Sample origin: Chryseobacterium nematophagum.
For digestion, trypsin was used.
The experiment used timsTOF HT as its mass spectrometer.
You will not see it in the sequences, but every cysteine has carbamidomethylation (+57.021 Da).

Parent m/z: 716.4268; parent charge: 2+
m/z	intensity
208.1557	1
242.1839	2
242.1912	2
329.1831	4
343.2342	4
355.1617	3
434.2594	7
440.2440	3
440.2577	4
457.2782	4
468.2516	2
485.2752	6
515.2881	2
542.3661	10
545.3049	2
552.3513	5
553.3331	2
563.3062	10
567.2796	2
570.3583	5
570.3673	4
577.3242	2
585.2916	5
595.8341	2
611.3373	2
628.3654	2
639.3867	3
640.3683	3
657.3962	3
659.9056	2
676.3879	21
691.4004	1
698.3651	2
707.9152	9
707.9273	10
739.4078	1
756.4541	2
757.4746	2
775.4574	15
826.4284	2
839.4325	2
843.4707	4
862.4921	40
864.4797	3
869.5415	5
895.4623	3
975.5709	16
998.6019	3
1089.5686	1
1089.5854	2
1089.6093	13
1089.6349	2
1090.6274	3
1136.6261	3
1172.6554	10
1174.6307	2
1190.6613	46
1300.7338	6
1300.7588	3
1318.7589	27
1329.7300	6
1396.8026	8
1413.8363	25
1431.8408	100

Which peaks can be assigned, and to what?
434.2594 y4+; 563.3062 y5+; 676.3879 y6+; 775.4574 y7+; 862.4921 y8+; 975.5709 y9+; 1089.6093 y10+; 545.3049 y10++; 1190.6613 y11+; 595.8341 y11++; 1318.7589 y12+; 242.1839 b2+; 343.2342 b3+; 457.2782 b4+; 570.3583 b5+; 657.3962 b6+; 756.4541 b7+; 869.5415 b8+; 998.6019 b9+; 1172.6554 b11+; 1300.7588 y12-H2O+; 440.2440 b4-NH3+; 552.3513 b5-H2O+; 553.3331 b5-NH3+; 639.3867 b6-H2O+; 640.3683 b6-NH3+; 542.3661 a5+; 707.9152 prec-NH3++; 1431.8408 prec+; 329.1831 int. TNI

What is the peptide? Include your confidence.
LKTNISVIESSIK
Confidence: firm